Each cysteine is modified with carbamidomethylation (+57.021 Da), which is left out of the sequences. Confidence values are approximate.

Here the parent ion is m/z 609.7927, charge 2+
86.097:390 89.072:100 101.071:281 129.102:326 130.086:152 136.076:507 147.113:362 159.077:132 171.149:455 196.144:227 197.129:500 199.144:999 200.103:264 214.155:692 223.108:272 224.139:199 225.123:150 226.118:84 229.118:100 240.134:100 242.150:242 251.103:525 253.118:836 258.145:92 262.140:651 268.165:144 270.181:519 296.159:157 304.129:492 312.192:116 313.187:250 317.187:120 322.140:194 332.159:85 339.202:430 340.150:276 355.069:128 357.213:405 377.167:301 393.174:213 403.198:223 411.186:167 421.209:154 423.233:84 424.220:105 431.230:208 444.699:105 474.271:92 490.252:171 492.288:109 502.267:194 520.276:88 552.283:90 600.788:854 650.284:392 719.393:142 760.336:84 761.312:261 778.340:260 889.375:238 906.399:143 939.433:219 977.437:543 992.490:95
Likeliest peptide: QLAQQCLDDK (99%)
Calculated mass: 1217.5710 Da
Explained intensity: 46%
Cleavages seen: 8 of 9
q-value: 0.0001
From protein: Coiled-coil protein (GL50803_0011867, A8BC51)
Location: 307-316
Observed mass: 1217.571 Da
Order taken from the database: Q1-L2
Annotation:
86.097 390 L/I immonium
89.072 100 unassigned
101.071 281 a1
129.102 326 y1-H2O
130.086 152 y1-NH3
136.076 507 unassigned
147.113 362 y1
159.077 132 unassigned
171.149 455 unassigned
196.144 227 unassigned
197.129 500 unassigned
199.144 999 unassigned
200.103 264 internal-AQ
214.155 692 a2
223.108 272 unassigned
224.139 199 b2-H2O
225.123 150 b2-NH3
226.118 84 unassigned
229.118 100 internal-LD
240.134 100 unassigned
242.150 242 b2
251.103 525 unassigned
253.118 836 unassigned
258.145 92 unassigned
262.140 651 y2
268.165 144 unassigned
270.181 519 unassigned
296.159 157 b3-NH3
304.129 492 unassigned
312.192 116 unassigned
313.187 250 b3
317.187 120 unassigned
322.140 194 unassigned
332.159 85 unassigned
339.202 430 unassigned
340.150 276 unassigned
355.069 128 unassigned
357.213 405 unassigned
377.167 301 y3
393.174 213 unassigned
403.198 223 unassigned
411.186 167 unassigned
421.209 154 unassigned
423.233 84 b4-H2O
424.220 105 b4-NH3
431.230 208 unassigned
444.699 105 y7-H2O++
474.271 92 unassigned
490.252 171 y4
492.288 109 unassigned
502.267 194 unassigned
520.276 88 unassigned
552.283 90 b5-NH3
600.788 854 parent-H2O++
650.284 392 y5
719.393 142 unassigned
760.336 84 y6-H2O
761.312 261 y6-NH3
778.340 260 y6
889.375 238 y7-NH3
906.399 143 y7
939.433 219 b8-H2O
977.437 543 y8
992.490 95 unassigned

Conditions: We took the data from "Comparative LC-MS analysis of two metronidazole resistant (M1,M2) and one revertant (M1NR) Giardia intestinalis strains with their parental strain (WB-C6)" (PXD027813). Taxonomy: Giardia lamblia ATCC 50803. Conditions of this sample: material: trophozoite cells; medium: TYI-S-33; strain: WB-C6; genotype: parental, metronidazole sensitive. Proteolysis was carried out with trypsin. Mass spectrometer: Q Exactive Plus. Fragmentation method: HCD.